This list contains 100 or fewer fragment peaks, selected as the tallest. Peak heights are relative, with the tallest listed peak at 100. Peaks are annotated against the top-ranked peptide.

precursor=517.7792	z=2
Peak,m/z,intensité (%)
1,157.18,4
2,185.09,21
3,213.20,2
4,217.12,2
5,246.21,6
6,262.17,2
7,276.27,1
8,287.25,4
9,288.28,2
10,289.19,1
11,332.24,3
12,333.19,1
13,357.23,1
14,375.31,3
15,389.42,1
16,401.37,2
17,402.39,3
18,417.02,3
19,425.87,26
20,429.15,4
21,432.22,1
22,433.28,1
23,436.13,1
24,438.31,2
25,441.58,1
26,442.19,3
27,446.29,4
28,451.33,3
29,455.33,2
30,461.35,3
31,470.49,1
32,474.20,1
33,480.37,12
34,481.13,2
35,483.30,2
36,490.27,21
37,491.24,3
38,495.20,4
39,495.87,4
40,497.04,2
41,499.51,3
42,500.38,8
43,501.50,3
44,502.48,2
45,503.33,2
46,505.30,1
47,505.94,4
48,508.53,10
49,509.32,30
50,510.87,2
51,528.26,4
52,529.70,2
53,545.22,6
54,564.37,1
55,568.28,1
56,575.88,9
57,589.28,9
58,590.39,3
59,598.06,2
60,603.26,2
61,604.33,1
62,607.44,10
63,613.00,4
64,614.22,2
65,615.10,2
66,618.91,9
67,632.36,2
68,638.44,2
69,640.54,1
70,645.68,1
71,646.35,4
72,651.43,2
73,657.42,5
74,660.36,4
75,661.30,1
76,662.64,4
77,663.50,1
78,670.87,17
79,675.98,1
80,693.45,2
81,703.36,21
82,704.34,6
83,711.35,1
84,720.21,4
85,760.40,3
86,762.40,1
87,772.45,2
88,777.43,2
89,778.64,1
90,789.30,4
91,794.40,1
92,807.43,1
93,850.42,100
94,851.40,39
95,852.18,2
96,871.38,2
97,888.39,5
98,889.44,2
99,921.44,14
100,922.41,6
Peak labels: 850.42 [y_7] | 851.40 [y_7+i] | 425.87 [y_7(2+)] | 703.36 [y_6] | 185.09 [b_2] | 490.27 [y_4] | 921.44 [y_8] | 508.53 [p-H2O(2+)] | 589.28 [y_5] | 922.41 [y_8+i] | 704.34 [y_6+i] | 545.22 [b_5] | 246.21 [y_2] | 888.39 [b_8] | 789.30 [b_7] | 157.18 [a_2] | 660.36 [b_6] | 528.26 [b_5-NH3] | 429.15 [b_4-NH3] | 446.29 [b_4] | 491.24 [y_4+i] | 332.24 [b_3] | 375.31 [y_3] | 590.39 [y_5+i] | 871.38 [b_8-NH3] | 889.44 [b_8+i] | 661.30 [b_6+i]
Candidate: IAFNVDEVK 0.99
Formula: C47H75N11O15 | Calculated monoisotopic mass: 1033.5444 Da | Intensity explained: 59% | Bonds covered: 8 of 8 | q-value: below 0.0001 | Measured neutral mass: 1033.544 Da

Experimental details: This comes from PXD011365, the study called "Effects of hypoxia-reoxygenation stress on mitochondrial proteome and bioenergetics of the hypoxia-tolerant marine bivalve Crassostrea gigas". Organism of origin: Magallana gigas. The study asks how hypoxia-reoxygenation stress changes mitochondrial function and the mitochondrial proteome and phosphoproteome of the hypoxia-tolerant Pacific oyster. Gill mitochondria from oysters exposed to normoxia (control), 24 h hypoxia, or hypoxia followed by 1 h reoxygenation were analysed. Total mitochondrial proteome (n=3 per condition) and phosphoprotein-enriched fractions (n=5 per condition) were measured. Sample conditions: material: gill mitochondria; extract: phosphoprotein-enriched mitochondrial proteins. The proteins underwent trypsin digestion. Fragments were measured at unit resolution, so match them within 0.5 m/z.